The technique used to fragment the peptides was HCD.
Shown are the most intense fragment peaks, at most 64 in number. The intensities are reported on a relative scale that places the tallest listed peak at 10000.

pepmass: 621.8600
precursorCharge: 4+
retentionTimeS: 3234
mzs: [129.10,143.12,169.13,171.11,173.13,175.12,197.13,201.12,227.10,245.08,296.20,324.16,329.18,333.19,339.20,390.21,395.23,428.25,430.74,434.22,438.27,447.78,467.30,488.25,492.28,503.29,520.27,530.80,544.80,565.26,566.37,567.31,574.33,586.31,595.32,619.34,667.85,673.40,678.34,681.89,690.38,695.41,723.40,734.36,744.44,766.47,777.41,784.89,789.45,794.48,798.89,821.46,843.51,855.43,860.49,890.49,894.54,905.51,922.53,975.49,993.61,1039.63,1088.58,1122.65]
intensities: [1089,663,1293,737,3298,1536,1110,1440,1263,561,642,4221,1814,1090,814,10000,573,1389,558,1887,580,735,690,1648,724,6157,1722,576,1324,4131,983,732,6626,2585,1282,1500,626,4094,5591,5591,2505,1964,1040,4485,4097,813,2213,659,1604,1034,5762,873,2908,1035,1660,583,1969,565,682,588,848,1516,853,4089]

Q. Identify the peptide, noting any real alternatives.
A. {"SLQVKPLQVEPPEPVVAVALGASR": "confident, 99%"}

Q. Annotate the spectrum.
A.
* 390.21 = y4
* 574.33 = y6
* 503.29 = y5
* 681.89 = y14^2
* 324.16 = internal EPP
* 744.44 = y8
* 673.40 = y7
* 1122.65 = b10
* 173.13 = a2
* 843.51 = y9
* 894.54 = b8
* 329.18 = b3
* 175.12 = y1
* 1039.63 = y11
* 619.34 = internal PPEPVV
* 201.12 = b2
* 428.25 = b4
* 169.13 = internal PV-CO
* 227.10 = internal EP
* 197.13 = internal PV
* 333.19 = y3
* 723.40 = b13^2
* 821.46 = b15^2
* 993.61 = b9
* 339.20 = internal PLQ
* 171.11 = internal VA
* 447.78 = b8^2
* 567.31 = internal PLQVE
* 143.12 = internal VA-CO
* 296.20 = internal PVV
* 438.27 = internal PLQV

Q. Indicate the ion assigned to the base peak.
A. m/z 390.21: y4, the last 4 residues (GASR), charge 1+.

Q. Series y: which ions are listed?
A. y1, y3, y4, y5, y6, y7, y8, y9, y11 and y14.

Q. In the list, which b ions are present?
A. b2, b3, b4, b8, b9, b10, b13 and b15.